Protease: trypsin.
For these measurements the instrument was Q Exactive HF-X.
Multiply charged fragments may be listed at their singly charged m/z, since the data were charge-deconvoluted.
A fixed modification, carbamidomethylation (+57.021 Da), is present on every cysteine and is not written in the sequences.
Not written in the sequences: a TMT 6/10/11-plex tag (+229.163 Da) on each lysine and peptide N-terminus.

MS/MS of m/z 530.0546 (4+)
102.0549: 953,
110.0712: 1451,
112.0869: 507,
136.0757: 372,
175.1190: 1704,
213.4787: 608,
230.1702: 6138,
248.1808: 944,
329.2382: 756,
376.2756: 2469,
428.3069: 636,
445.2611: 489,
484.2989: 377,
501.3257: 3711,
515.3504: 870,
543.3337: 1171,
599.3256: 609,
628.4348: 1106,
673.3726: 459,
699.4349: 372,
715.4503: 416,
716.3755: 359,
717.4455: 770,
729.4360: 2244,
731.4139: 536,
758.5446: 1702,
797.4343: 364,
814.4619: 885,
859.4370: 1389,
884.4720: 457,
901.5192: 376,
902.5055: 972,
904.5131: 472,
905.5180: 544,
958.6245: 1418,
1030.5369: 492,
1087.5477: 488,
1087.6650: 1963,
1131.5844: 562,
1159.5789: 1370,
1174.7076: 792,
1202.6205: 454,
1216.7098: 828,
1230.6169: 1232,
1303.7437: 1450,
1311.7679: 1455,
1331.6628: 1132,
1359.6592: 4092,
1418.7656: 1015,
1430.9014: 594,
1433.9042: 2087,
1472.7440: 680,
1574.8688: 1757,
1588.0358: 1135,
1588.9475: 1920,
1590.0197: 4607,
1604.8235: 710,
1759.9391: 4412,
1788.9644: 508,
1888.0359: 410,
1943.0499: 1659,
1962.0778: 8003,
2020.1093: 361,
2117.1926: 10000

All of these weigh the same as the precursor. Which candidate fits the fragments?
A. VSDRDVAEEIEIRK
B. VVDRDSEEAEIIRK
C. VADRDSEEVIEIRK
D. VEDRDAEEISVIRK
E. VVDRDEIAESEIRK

Option B: VVDRDSEEAEIIRK. The b and y ions that match come to 6 for A, 19 for B, 5 for C, 4 for D and 12 for E.

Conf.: confident
Assigned peaks: 102.0549 -> immonium E | 112.0869 -> immonium R-NH3 | 230.1702 -> tag ion | 329.2382 -> b1+ | 376.2756 -> y1+ | 428.3069 -> b2+ | 515.3504 -> y2-NH3+ | 543.3337 -> b3+ | 628.4348 -> y3-NH3+ | 699.4349 -> b4+ | 758.5446 -> y4+ | 797.4343 -> b5-NH3+ | 814.4619 -> b5+ | 884.4720 -> b6-NH3+ | 958.6245 -> y6+ | 1030.5369 -> b7+ | 1087.6650 -> y7+ | 1131.5844 -> a8+ | 1159.5789 -> b8+ | 1202.6205 -> a9+ | 1216.7098 -> y8+ | 1230.6169 -> b9+ | 1303.7437 -> y9+ | 1331.6628 -> a10+ | 1359.6592 -> b10+ | 1418.7656 -> y10+ | 1472.7440 -> b11+ | 1574.8688 -> y11+ | 1788.9644 -> y13+ | 2117.1926 -> precursor+